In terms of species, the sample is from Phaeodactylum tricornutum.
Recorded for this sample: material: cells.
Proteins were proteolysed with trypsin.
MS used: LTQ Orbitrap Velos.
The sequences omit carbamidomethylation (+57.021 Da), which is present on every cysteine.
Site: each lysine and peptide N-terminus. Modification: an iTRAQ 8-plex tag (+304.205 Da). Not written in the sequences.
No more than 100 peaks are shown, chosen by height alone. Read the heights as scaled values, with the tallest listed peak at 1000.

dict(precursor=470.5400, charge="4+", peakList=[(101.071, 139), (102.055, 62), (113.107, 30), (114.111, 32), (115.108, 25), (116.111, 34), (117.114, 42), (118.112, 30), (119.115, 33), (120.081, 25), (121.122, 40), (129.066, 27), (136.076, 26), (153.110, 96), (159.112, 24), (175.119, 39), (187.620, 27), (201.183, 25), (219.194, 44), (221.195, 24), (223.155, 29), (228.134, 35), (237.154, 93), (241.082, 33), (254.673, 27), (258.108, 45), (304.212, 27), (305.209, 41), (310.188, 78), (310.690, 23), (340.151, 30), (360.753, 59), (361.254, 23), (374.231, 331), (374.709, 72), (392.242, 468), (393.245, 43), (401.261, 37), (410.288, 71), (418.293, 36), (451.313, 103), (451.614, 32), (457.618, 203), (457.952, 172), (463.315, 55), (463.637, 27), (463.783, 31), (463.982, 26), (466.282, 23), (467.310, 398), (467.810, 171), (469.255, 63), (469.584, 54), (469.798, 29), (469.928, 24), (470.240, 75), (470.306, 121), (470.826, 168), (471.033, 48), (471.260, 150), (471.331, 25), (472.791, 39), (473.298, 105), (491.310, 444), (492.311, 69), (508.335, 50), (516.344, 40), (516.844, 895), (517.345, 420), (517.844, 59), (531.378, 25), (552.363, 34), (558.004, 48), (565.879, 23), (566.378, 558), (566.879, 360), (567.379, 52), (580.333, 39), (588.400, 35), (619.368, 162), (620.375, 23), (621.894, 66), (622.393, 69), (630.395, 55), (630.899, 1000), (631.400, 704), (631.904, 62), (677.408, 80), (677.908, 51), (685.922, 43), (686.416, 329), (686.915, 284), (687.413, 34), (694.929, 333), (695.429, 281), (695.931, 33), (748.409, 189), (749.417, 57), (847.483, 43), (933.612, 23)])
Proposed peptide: SVQEVVNVLKR 90%
PTMs: only the fixed ones
Error: -10.8 ppm
Backbone bonds with an ion: 10 of 10
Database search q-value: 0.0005
Precursor neutral mass: 1878.131 Da
Fragment assignments: 175.119 y1, 304.212 y2^2+, 360.753 y3^2+, 410.288 y4^2+, 933.612 y5, 467.310 y5^2+, 516.844 y6^2+, 566.378 y7^2+, 630.899 y8^2+, 694.929 y9^2+, 392.242 b1, 491.310 b2, 619.368 b3, 748.409 b4, 847.483 b5, 508.335 y6-17^2+, 621.894 y8-18^2+, 622.393 y8-17^2+, 685.922 y9-18^2+, 686.416 y9-17^2+, 473.298 b2-18, 463.315 a2, 466.282 p-17^4+, 228.134 internal-VQ, 258.108 internal-QE, 101.071 imm Q, 102.055 imm E, 305.209 cleaved tag, 113.107 tag reporter, 114.111 tag reporter, 115.108 tag reporter, 116.111 tag reporter, 117.114 tag reporter, 118.112 tag reporter, 119.115 tag reporter, 121.122 tag reporter, 361.254 y3^2+ isotope, 393.245 b1 isotope, 467.810 y5^2+ isotope, 492.311 b2 isotope, 517.345 y6^2+ isotope, 517.844 y6^2+ 2nd isotope, 566.879 y7^2+ isotope, 567.379 y7^2+ 2nd isotope, 620.375 b3 isotope, 631.400 y8^2+ isotope, 631.904 y8^2+ 2nd isotope, 686.915 y9-17^2+ isotope, 687.413 y9-17^2+ 2nd isotope, 695.429 y9^2+ isotope, 695.931 y9^2+ 2nd isotope, 749.417 b4 isotope